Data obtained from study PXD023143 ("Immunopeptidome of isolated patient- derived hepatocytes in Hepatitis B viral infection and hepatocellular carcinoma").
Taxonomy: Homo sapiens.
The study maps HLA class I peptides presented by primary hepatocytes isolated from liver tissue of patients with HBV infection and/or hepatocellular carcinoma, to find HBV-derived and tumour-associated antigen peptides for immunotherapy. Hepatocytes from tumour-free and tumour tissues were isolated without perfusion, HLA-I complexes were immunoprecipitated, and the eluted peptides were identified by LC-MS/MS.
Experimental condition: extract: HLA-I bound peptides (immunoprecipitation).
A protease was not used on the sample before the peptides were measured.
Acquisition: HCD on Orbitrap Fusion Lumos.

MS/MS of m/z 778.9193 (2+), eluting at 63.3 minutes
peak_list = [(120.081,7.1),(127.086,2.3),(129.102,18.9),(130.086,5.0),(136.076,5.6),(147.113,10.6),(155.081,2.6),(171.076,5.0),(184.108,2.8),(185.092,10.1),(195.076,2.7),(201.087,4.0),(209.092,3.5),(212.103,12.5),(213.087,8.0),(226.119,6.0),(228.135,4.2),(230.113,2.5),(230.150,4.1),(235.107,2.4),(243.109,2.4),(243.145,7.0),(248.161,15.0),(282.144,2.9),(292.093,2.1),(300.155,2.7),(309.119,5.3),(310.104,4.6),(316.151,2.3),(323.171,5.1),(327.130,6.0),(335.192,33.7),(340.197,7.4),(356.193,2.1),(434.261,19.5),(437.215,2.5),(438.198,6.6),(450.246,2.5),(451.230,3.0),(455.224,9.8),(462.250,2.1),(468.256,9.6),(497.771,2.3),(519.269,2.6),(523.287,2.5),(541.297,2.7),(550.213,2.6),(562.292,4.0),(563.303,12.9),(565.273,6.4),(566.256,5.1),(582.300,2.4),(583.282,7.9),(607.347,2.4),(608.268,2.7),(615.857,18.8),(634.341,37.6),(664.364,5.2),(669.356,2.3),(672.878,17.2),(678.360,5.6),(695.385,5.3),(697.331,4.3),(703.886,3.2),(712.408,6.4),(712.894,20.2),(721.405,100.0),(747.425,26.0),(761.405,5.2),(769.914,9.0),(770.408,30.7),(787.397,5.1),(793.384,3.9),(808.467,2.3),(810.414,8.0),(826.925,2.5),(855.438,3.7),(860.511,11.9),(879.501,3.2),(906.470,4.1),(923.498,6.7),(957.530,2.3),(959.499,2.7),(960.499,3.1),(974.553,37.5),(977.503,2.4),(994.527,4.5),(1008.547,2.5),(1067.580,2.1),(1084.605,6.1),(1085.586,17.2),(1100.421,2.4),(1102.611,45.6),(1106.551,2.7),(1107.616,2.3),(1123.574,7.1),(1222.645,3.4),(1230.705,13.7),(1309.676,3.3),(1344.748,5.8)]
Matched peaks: 147.11 (y1), 248.16 (y2), 335.19 (y3), 434.26 (y4), 563.30 (y5), 634.34 (y6), 747.43 (y7), 860.51 (y8), 974.55 (y9), 1102.61 (y10), 1230.71 (y11), 615.86 (y11++), 1344.75 (y12), 672.88 (y12++), 721.41 (y13++), 213.09 (b2), 327.13 (b3), 455.22 (b4), 583.28 (b5), 697.33 (b6), 810.41 (b7), 923.50 (b8), 462.25 (b8++), 994.53 (b9), 497.77 (b9++), 1123.57 (b10), 562.29 (b10++), 1222.65 (b11), 1309.68 (b12), 129.10 (y1-H2O), 130.09 (y1-NH3), 230.15 (y2-H2O), 957.53 (y9-NH3), 1084.61 (y10-H2O), 1085.59 (y10-NH3), 607.35 (y11-NH3++), 664.36 (y12-NH3++), 712.89 (y13-NH3++), 195.08 (b2-H2O), 309.12 (b3-H2O), 310.10 (b3-NH3), 437.22 (b4-H2O), 438.20 (b4-NH3), 565.27 (b5-H2O), 566.26 (b5-NH3), 793.38 (b7-NH3), 906.47 (b8-NH3), 977.50 (b9-NH3), 1106.55 (b10-NH3), 185.09 (a2), 769.91 (p-H2O++), 770.41 (p-NH3++), 184.11 (int. PN-CO), 201.09 (int. AE), 212.10 (int. PN), 228.14 (int. NL), 243.11 (int. QN), 243.15 (int. NK), 282.14 (int. AEV-H2O), 300.16 (int. AEV), 316.15 (int. EVS), 340.20 (int. PNK), 356.19 (int. QNL), 468.26 (int. PNKQ), 582.30 (int. PNKQN), 695.39 (int. PNKQNL)
Best match: DPNKQNLIAEVSTK
Probability: 0.99
Mods: none
Formula: C66H113N19O24
Calculated mass: 1555.8206 Da
Share of listed intensity explained: 86%
Species: Homo sapiens
Observed mass: 1555.824 Da
Order taken from the database: none